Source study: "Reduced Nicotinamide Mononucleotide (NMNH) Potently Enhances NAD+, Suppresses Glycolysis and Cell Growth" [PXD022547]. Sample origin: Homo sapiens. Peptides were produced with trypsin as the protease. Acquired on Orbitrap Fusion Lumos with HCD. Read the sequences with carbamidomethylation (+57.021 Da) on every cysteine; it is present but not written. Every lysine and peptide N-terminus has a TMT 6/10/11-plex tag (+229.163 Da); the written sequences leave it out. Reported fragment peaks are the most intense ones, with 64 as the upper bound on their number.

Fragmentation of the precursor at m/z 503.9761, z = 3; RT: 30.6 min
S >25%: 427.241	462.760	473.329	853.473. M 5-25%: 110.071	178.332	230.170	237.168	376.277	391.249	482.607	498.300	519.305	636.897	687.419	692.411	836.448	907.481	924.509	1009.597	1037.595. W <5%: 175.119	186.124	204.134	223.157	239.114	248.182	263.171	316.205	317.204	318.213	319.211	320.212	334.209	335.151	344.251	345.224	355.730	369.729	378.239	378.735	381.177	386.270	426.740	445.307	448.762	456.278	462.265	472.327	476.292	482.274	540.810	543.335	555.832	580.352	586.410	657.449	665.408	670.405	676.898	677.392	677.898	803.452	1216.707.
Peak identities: 230.170 -> whole tag; 237.168 -> y2^2; 334.209 -> b4^2; 369.729 -> b5^2; 376.277 -> y1; 381.177 -> int(PPAD); 386.270 -> b1; 427.241 -> b6^2; 445.307 -> a2; 456.278 -> b2-17; 462.760 -> b7^2; 473.329 -> y2; 498.300 -> prec-17^3; 519.305 -> b8^2; 586.410 -> y3; 657.449 -> y4; 836.448 -> b6-17; 853.473 -> b6; 907.481 -> b7-17; 924.509 -> b7; 1009.597 -> a8; 1037.595 -> b8
Peptide matches:
  RSPPADAIPK (0.99)
PTMs: only the fixed ones
Elemental formula: C62[13C]8H118N16[15N]2O18
Calculated mass: 1508.9081 Da
Matched intensity: 72%
Backbone bonds with an ion: 7 of 9
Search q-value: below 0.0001
Protein match: Regulator of chromosome condensation (RCC1, P18754)
Residues: 10-19
Protein's organism: Homo sapiens